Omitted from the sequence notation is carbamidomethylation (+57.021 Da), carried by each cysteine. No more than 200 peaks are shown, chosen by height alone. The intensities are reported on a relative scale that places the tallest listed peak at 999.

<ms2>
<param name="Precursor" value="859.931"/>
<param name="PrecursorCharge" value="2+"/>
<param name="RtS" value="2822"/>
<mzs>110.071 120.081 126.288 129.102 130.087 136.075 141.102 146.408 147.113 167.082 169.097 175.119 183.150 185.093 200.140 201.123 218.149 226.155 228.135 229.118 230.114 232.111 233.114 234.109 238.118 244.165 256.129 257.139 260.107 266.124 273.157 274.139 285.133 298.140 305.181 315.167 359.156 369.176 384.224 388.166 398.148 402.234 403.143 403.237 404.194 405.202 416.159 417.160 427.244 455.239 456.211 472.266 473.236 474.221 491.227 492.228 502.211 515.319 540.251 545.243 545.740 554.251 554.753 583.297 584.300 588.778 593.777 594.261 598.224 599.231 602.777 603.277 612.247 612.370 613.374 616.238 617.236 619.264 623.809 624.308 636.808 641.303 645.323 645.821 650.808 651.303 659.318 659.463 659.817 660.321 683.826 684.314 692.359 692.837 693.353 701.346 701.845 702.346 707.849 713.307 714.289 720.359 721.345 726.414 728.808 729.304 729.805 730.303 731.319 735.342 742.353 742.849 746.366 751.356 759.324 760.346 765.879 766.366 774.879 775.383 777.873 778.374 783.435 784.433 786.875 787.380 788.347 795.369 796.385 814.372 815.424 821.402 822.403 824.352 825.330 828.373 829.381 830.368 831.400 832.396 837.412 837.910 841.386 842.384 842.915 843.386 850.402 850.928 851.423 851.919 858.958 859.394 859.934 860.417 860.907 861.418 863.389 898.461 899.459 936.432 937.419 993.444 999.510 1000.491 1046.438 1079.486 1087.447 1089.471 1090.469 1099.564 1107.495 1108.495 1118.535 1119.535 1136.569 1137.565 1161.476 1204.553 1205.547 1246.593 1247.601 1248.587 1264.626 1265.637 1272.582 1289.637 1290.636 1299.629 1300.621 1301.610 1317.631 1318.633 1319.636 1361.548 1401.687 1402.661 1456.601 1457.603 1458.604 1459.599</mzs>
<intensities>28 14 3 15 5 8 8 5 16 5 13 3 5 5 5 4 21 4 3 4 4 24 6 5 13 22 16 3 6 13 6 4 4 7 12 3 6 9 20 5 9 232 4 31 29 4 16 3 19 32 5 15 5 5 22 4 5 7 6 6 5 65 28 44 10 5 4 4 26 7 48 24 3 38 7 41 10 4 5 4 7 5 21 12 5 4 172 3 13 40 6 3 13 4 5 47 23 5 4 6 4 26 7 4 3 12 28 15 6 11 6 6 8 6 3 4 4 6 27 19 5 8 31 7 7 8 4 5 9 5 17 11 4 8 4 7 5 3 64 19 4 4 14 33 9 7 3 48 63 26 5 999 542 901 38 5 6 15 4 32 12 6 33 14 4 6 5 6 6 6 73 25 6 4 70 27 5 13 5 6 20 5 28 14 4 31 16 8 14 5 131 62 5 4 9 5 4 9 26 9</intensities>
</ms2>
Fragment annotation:
- imm(H), 110.071
- imm(F), 120.081
- y1-H2O, 129.102
- y1-NH3, 130.087
- y1, 147.113
- internal-PS-H2O, 167.082
- internal-PS, 185.093
- y2-H2O, 200.140
- y2-NH3, 201.123
- y2, 218.149
- internal-PSA-H2O, 238.118
- internal-PSA, 256.129
- internal-FH-CO, 257.139
- internal-HQ, 266.124
- internal-FH, 285.133
- y3, 305.181
- y4-H2O, 384.224
- y4, 402.234
- y4 13C, 403.237
- a4, 427.244
- b4, 455.239
- y5, 515.319
- b10-H2O++, 545.243
- b10-H2O++ 13C, 545.740
- b10++, 554.251
- b10++ 13C, 554.753
- b5, 583.297
- b5 13C, 584.300
- b11-H2O++, 593.777
- b11-NH3++, 594.261
- b11++, 602.777
- b11++ 13C, 603.277
- y6, 612.370
- y6 13C, 613.374
- y12-H2O++, 623.809
- y12-H2O++ 13C, 624.308
- b12-NH3++, 650.808
- b12++, 659.318
- b12++ 13C, 659.817
- a6, 692.359
- y13-NH3++, 692.837
- y13++, 701.346
- y13++ 13C, 701.845
- y13++ 13C2, 702.346
- b13++, 707.849
- b6, 720.359
- y7, 726.414
- b14-H2O++, 742.353
- b14-NH3++, 742.849
- b14++, 751.356
- y14-H2O++, 765.879
- y14-NH3++, 766.366
- y14++, 774.879
- y14++ 13C, 775.383
- b15-H2O++, 777.873
- b15-NH3++, 778.374
- y8, 783.435
- y8 13C, 784.433
- b15++, 786.875
- b15++ 13C, 787.380
- b7, 821.402
- b7 13C, 822.403
- prec-H2O++, 850.928
- prec-NH3++, 851.423
- prec-NH3++ 13C, 851.919
- prec++, 859.934
- y9, 898.461
- y9 13C, 899.459
- b8, 936.432
- b9, 993.444
- y10, 999.510
- b10-NH3, 1090.469
- b10, 1107.495
- b10 13C, 1108.495
- y11, 1136.569
- y11 13C, 1137.565
- b11, 1204.553
- b11 13C, 1205.547
- y12-NH3, 1247.601
- y12, 1264.626
- y12 13C, 1265.637
- a12, 1289.637
- a12 13C, 1290.636
- b12-H2O, 1299.629
- b12, 1317.631
- b12 13C, 1318.633
- b12 13C2, 1319.636
- y13, 1401.687
Best hit: GLFHQHTDGNPLPSAK
How sure: 0.99
Modifications: none | Elemental formula: C76H115N23O23 | Bonds covered: 14 of 15

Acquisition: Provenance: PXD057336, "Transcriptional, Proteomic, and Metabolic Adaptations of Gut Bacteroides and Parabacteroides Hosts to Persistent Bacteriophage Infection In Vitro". The peptides result from digestion with trypsin. The instrument was Orbitrap Exploris 480, and the fragmentation method was HCD.